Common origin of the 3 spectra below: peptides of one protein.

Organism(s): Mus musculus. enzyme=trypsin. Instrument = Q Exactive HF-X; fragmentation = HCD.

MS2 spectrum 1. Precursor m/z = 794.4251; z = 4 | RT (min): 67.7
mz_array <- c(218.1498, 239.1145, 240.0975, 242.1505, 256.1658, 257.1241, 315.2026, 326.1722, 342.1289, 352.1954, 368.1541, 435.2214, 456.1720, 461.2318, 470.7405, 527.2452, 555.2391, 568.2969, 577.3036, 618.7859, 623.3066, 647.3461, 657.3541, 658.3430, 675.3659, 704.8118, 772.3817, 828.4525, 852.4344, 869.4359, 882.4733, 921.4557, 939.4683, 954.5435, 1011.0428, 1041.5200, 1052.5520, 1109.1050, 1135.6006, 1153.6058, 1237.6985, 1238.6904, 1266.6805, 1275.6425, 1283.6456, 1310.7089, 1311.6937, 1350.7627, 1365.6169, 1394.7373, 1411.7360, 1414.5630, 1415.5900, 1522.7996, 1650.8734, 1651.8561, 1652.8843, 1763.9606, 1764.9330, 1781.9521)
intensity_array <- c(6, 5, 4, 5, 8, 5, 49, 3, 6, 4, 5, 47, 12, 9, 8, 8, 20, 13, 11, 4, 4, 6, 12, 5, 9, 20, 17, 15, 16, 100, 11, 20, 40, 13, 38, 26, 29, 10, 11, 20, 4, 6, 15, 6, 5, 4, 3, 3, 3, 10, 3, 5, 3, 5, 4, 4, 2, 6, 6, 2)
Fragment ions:
218.1498 → y2
242.1505 → int(LQ)
257.1241 → int(QQ)
315.2026 → y3
342.1289 → int(PDE)
435.2214 → y8++
456.1720 → int(PDEN)
461.2318 → b8-H2O++
470.7405 → y9++
555.2391 → int(PDENV)
568.2969 → b10-H2O++
577.3036 → b10++
657.3541 → y6
772.3817 → y7
852.4344 → b7
869.4359 → y8
882.4733 → b15++
921.4557 → b8-H2O
939.4683 → b8
1011.0428 → b17++
1041.5200 → y10
1052.5520 → b9
1109.1050 → b19-H2O++
1153.6058 → b10
1238.6904 → a11
1266.6805 → b11
1283.6456 → y12
1394.7373 → b12
1411.7360 → y13
1522.7996 → b13
1652.8843 → y15
Candidate sequences: {"VFRTYNASITLQQQLKELTAPDENVPAK": "99%"}

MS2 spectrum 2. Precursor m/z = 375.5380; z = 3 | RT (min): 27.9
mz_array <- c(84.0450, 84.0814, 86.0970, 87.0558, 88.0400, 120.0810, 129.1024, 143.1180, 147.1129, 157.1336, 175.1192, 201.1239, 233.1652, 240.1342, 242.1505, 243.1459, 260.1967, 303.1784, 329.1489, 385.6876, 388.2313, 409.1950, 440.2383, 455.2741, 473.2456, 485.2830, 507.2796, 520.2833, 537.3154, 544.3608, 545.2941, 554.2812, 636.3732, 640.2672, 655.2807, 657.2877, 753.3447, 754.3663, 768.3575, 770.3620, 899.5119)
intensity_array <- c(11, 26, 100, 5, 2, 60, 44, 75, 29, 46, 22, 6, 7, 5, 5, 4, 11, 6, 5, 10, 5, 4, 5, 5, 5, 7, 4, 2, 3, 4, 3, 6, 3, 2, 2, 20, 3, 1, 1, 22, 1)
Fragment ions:
84.0450 → imm Q-NH3
86.0970 → imm L/I
87.0558 → imm N
143.1180 → a2
175.1192 → y1
242.1505 → b3
303.1784 → y2
329.1489 → y5++
385.6876 → y6++
440.2383 → y3
554.2812 → y4
640.2672 → y5-NH3
657.2877 → y5
753.3447 → y6-NH3
Candidate sequences: {"AVAILCNHQR": "99%"}

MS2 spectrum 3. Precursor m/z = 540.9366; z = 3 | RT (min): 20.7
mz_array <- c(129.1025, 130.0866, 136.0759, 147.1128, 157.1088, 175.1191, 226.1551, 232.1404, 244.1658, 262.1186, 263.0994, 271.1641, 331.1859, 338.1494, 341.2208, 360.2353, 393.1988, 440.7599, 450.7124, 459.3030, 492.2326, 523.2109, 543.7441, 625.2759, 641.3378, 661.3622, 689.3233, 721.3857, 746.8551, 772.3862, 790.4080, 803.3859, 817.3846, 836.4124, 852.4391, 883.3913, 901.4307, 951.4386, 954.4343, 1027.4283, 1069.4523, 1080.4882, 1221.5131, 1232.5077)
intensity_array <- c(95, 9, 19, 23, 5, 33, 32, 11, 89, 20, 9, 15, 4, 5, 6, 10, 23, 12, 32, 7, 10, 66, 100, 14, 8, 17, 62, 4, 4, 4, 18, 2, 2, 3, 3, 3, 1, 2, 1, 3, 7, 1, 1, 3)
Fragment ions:
129.1025 → y1-H2O
130.0866 → y1-NH3
136.0759 → imm Y
147.1128 → y1
226.1551 → y2-H2O
244.1658 → y2
271.1641 → b4++
393.1988 → b6++
450.7124 → b7++
543.7441 → b9++
625.2759 → b10++
689.3233 → b11++
721.3857 → y6
836.4124 → y7
883.3913 → b7-NH3
951.4386 → y8
954.4343 → b8-NH3
1069.4523 → b9-NH3
1080.4882 → y9
1232.5077 → b10-NH3
Candidate sequences: {"RLRDEDDADYKPK": "99%"}

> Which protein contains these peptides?
DNA topoisomerase 1 (Top1, Q04750).

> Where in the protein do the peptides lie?
RLRDEDDADYKPK (140-152), VFRTYNASITLQQQLKELTAPDENVPAK (590-617), AVAILCNHQR (627-636).

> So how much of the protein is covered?
Out of 767 residues, 51; that is 7%.